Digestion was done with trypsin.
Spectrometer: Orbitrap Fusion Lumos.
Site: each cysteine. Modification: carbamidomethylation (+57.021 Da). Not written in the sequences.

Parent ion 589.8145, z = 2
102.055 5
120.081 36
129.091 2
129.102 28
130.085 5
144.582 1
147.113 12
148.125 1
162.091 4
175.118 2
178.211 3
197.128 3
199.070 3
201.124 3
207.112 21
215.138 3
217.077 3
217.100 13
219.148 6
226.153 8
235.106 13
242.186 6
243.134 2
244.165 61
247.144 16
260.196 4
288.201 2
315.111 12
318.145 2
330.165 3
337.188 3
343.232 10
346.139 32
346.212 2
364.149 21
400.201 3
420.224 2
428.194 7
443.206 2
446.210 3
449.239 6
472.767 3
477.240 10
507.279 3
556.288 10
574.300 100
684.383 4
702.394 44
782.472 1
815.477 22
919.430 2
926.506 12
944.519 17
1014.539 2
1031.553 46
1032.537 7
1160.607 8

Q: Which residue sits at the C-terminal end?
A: It is lysine (K).

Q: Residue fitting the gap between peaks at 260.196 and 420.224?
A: Gap of 160.028 observed, consistent with residue mass 160.031 for cysteine (C) with carbamidomethylation.

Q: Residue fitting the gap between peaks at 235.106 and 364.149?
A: The spacing comes out at 129.043. That corresponds to glutamate (E), residue mass 129.043.

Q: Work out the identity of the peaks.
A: 147.113 y1; 260.196 y2; 420.224 y3; 574.300 y5; 815.477 y7; 944.519 y8; 472.767 y8++; 1031.553 y9; 235.106 b2; 364.149 b3; 477.240 b4; 919.430 b8; 129.102 y1-H2O; 130.085 y1-NH3; 242.186 y2-H2O; 926.506 y8-H2O; 1014.539 y9-NH3; 507.279 y9-H2O++; 217.100 b2-H2O; 346.139 b3-H2O; 207.112 a2; 449.239 a4; 215.138 internal EI-CO; 226.153 internal KP; 243.134 internal EI; 315.111 internal PGC; 330.165 internal SEI; 428.194 internal PGCL; 443.206 internal KPGC; 102.055 immonium E; 120.081 immonium F

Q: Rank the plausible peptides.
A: FSEIKPGCLK
Estimated confidence: almost certain